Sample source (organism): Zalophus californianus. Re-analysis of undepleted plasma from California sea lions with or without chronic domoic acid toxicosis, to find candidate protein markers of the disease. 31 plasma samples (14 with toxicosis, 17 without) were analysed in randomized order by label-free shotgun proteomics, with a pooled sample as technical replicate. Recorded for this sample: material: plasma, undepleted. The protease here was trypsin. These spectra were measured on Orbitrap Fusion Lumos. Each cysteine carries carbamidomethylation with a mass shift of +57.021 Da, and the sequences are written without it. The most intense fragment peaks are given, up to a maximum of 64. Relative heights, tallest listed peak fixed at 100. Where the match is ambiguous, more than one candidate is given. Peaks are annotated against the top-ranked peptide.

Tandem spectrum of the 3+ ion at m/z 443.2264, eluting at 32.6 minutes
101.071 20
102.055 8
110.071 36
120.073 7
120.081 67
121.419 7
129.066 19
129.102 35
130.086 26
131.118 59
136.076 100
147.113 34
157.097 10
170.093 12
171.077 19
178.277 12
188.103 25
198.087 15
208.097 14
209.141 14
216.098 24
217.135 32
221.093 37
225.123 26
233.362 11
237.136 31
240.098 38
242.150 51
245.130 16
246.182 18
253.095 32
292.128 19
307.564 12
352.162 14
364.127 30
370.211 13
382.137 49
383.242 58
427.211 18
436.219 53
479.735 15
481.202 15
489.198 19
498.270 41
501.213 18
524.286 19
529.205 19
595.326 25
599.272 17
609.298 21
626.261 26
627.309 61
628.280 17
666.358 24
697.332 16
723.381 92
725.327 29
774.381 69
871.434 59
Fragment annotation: [(101.071, "imm(Q)"), (102.055, "imm(E)"), (110.071, "imm(H)"), (120.081, "imm(F)"), (129.102, "y1-H2O"), (130.086, "y1-NH3"), (147.113, "y1"), (225.123, "b2-NH3"), (242.150, "b2"), (246.182, "y2"), (352.162, "internal DHV"), (364.127, "internal EDH-H2O"), (370.211, "b3"), (382.137, "internal EDH"), (383.242, "y3"), (427.211, "y7-H2O++"), (436.219, "y7++"), (479.735, "y8++"), (481.202, "internal EDHV"), (489.198, "internal PFED"), (498.270, "y4"), (529.205, "internal FEDH"), (609.298, "y5-H2O"), (626.261, "internal PFEDH"), (627.309, "y5"), (725.327, "internal PFEDHV"), (774.381, "y6"), (871.434, "y7")]
Sequence: LQQSPFEDHVK (near certain)
Share of listed intensity explained: 54%; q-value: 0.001; From protein: Albumin (ALB, A0A6J2DJK1); Protein positions: 55-65; Species: Zalophus californianus; Peptide ends: one end was not made by the enzyme; Residues whose order the peaks leave open: L1-Q2